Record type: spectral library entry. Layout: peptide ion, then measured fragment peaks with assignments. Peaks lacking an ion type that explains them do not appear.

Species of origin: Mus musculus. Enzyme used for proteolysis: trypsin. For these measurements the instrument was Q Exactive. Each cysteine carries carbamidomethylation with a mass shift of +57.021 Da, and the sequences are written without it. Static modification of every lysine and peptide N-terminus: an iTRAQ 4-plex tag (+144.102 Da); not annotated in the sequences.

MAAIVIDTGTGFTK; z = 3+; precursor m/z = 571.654
120.081 155 imm F
145.108 152 cleaved tag
159.076 46 int TG
199.071 47 int DT-H2O
217.082 41 int DT
229.118 78 int ID
276.149 52 b_1+
291.214 425 y_1+
347.187 79 b_2+
368.709 63 y_6-H2O++
390.229 61 a_3+
392.262 436 y_2+
418.224 761 b_3+
503.313 144 a_4+
531.308 999 b_4+
539.331 219 y_3+
596.352 322 y_4+
602.381 35 a_5+
630.376 676 b_5+
697.400 100 y_5+
736.412 89 y_6-H2O+
743.462 65 b_6+
754.422 122 y_6+
837.459 69 y_7-H2O+
855.470 73 y_7+
858.488 100 b_7+
952.486 83 y_8-H2O+
970.494 60 y_8+
Probability correct: 99%